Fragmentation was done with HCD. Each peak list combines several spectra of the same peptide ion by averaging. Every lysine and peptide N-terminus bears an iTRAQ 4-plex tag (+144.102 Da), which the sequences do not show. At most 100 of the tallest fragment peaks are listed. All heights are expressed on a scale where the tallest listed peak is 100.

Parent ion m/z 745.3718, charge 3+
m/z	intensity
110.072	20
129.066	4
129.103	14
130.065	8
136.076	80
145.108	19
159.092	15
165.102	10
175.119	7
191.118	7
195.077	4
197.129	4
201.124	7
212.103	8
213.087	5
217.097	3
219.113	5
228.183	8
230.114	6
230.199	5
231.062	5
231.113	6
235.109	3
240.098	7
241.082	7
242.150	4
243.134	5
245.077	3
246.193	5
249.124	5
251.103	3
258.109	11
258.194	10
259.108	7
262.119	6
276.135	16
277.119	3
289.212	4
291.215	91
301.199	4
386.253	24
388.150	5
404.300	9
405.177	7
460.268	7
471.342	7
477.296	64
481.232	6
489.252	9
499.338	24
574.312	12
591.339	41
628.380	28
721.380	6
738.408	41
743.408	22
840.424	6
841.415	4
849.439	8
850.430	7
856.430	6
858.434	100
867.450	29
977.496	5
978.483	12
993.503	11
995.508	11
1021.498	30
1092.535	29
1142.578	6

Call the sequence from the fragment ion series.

Taking the precursor at m/z 745.3718 with its charge of 3+, we get a neutral mass of 2233.094 Da.

The y-ion series, read from the C-terminus, with a start of 19.018 (water plus a proton):
y1 291.215: +272.197 = K(+144.10)
y2 477.296: +186.081 = W
y3 591.339: +114.043 = N
y4 738.408: +147.069 = F
y5 867.450: +129.042 = E
y6 995.508: +128.058 = Q
y7 1142.578: +147.070 = F
Between the last y ion and the whole peptide (MH+): 1091.52 = an open gap

Reading the b ions from the N-terminus, with a proton (1.007) as the start:
b1 258.194: +257.187 = L/I with the terminal +144.10
b2 386.253: +128.059 = Q
b3 499.338: +113.085 = L/I
b4 628.380: +129.042 = E
b5 743.408: +115.028 = D
b6 858.434: +115.026 = D
b7 1021.498: +163.064 = Y
b8 1092.535: +71.037 = A

With a calculated mass of 2233.094 Da, LQLEDDYAFQEFNWK is the matched peptide. Note that the steps do not separate L from I.

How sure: 0.99
Annotation: 858.43 -> b6; 291.22 -> y1; 136.08 -> imm. Y; 477.30 -> y2; 738.41 -> y4; 591.34 -> y3; 1021.50 -> b7; 867.45 -> y5; 1092.54 -> b8; 628.38 -> b4; 499.34 -> b3; 386.25 -> b2; 743.41 -> b5; 145.11 -> tag ion; 276.14 -> int(FQ); 159.09 -> imm. W; 978.48 -> y6-17; 574.31 -> y3-17; 995.51 -> y6; 258.11 -> int(QE); 993.50 -> a7; 258.19 -> b1; 489.25 -> y6-18^2+; 849.44 -> y5-18; 471.34 -> a3; 240.10 -> int(QE-18); 191.12 -> int(AF-28); 850.43 -> y5-17; 405.18 -> int(FQE); 460.27 -> y2-17; 259.11 -> int(EF-18); 262.12 -> int(FN); 721.38 -> y4-17; 1142.58 -> y7; 840.42 -> b6-18; 230.11 -> int(QE-28); 231.06 -> int(DD); 249.12 -> int(EF-28); 219.11 -> int(AF); 243.13 -> int(LE); 230.20 -> a1; 977.50 -> y6-18; 841.42 -> b6-17; 242.15 -> int(QL); 277.12 -> int(EF); 235.11 -> int(YA); 245.08 -> int(ED)